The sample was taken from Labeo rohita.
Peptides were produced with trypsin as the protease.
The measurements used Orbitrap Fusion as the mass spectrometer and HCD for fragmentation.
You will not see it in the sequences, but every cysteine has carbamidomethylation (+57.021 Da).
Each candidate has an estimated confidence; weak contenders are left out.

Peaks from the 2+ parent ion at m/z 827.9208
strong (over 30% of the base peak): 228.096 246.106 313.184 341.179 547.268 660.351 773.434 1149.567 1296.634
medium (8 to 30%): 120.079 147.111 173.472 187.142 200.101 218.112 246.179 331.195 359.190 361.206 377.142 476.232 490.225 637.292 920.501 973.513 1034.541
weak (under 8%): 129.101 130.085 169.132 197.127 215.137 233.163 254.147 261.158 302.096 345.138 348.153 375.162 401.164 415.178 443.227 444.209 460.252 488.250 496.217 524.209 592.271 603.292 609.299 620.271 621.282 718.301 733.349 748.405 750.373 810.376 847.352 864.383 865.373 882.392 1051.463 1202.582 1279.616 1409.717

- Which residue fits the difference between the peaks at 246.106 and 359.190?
  Spacing 113.084 -> leucine or isoleucine (L/I), residue mass 113.084.

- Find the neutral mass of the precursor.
  Multiplying (m/z − 1.00728) by 2 gives a neutral mass of 1653.827 Da.

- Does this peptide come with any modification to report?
  None.

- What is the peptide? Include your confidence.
    SGTIFDNFLIADDVK (99%)

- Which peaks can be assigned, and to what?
  120.079: Imm-F
129.101: y1-H2O
130.085: y1-NH3
147.111: y1
187.142: int(TI-CO)
197.127: int(TI-H2O)
215.137: int(TI)
218.112: a3
228.096: b3-H2O
233.163: int(IF-CO)
246.106: b3
246.179: y2
261.158: int(IF)
302.096: int(ADD)
331.195: a4
341.179: b4-H2O
359.190: b4
361.206: y3
377.142: int(FDN)
401.164: int(ADDV)
415.178: int(IADD)
476.232: y4
488.250: b5-H2O
490.225: int(IFDN)
524.209: int(FDNF)
547.268: y5
621.282: b6
660.351: y6
718.301: b7-NH3
773.434: y7
864.383: b8-H2O
865.373: b8-NH3
882.392: b8
920.501: y8
1034.541: y9
1149.567: y10
1279.616: y11-NH3
1296.634: y11
1409.717: y12

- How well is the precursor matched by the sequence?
  Expected m/z 827.9198; deviation +1.2 ppm.

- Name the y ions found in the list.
  y1, y2, y3, y4, y5, y6, y7, y8, y9, y10, y11 and y12.